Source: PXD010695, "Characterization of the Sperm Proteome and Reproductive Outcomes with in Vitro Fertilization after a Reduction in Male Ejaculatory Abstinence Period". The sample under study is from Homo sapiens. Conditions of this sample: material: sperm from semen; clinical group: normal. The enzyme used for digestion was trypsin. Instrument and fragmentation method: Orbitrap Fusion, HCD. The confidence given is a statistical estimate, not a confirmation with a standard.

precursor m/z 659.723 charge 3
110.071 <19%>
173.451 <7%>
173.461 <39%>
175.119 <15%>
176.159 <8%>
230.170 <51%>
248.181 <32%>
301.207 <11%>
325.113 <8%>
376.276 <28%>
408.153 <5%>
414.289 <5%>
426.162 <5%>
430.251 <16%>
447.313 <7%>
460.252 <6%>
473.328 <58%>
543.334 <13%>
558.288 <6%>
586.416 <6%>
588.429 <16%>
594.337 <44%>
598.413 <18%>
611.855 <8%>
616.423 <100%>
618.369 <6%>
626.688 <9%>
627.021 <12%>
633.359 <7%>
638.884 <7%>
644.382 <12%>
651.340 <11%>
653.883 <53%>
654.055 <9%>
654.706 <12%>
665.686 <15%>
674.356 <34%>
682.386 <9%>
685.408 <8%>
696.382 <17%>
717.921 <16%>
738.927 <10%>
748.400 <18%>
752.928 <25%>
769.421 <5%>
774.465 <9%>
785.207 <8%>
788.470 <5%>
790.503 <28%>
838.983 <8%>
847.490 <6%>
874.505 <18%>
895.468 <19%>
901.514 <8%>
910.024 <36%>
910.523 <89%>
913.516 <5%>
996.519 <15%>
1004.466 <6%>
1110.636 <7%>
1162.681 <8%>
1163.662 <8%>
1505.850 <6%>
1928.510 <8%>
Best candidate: [TMT6plex]-AELN[Deamidated]GK[TMT6plex]DGFIPK[TMT6plex]
Estimated confidence: 0.95
Close rivals: nothing close
Mods: a TMT 6/10/11-plex tag on the N-terminus, deamidation on N4, a TMT 6/10/11-plex tag on K6 and a TMT 6/10/11-plex tag on K12
Elemental formula: C82[13C]12H152N17[15N]3O25
Monoisotopic mass: 1976.1551 Da
From protein: Growth factor receptor-bound protein 2 (GRB2, P62993)
Organism: Homo sapiens
Precursor neutral mass: 1976.147 Da
Fragment matches: 230.17: cleaved tag, 301.21: b(1)+, 376.28: y(1)+, 430.25: b(2)+, 473.33: y(2)+, 543.33: b(3)+, 586.42: y(3)+, 594.34: b(7)++, 654.06: precursor-NH3+++, 696.38: b(9)++, 717.92: y(9)++, 752.93: b(10)++, 774.47: y(10)++, 790.50: y(5)+, 838.98: y(11)++